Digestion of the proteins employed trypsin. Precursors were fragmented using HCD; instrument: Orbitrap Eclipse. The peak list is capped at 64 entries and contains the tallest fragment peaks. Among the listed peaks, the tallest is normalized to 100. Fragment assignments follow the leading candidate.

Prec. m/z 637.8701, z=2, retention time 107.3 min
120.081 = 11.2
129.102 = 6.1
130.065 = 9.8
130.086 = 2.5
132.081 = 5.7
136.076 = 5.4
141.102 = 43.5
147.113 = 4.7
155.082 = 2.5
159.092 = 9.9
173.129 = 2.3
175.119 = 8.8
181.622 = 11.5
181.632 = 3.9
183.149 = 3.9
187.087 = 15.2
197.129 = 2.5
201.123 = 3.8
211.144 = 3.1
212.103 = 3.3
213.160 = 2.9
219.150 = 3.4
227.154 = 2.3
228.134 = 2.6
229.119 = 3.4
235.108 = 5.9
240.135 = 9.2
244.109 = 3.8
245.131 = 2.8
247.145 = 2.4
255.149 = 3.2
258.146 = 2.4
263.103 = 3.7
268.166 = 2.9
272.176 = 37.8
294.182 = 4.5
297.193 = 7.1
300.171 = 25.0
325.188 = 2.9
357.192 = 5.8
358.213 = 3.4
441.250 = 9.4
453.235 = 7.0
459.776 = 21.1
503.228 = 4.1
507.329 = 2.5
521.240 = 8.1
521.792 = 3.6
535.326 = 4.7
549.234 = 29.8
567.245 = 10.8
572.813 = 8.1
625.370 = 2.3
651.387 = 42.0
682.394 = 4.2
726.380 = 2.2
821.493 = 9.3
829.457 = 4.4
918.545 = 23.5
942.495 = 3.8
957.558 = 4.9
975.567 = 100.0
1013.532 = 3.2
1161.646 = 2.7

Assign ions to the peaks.
  147.113 y1
  294.182 y2
  441.250 y3
  651.387 y5
  821.493 y7
  918.545 y8
  459.776 y8++
  975.567 y9
  1161.646 y10
  300.171 b2
  357.192 b3
  129.102 y1-H2O
  130.086 y1-NH3
  572.813 y10-NH3++
  272.176 a2
  155.082 int(GP)
  183.149 int(LP-CO)
  211.144 int(LP)
  212.103 int(GPG)
  244.109 int(WG)
  268.166 int(PGL)
  325.188 int(GPGL)
  358.213 int(PIF)
  625.370 int(PGLPIF)
  120.081 imm F
  159.092 imm W

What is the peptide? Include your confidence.
LWGPGLPIFFK, 99%

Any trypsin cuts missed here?
It has none.

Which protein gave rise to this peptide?
Protein PML (A0A8C2LMX5), residues 673 to 683; number of other genes with the same peptide: 1.

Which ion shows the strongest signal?
Ion: y9. m/z: 975.567. Corresponds to the last 9 residues (GPGLPIFFK), charge 1+.

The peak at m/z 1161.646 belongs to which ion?
The ion at m/z 1161.646 is y10, corresponding to the last 10 residues (WGPGLPIFFK), charge 1+.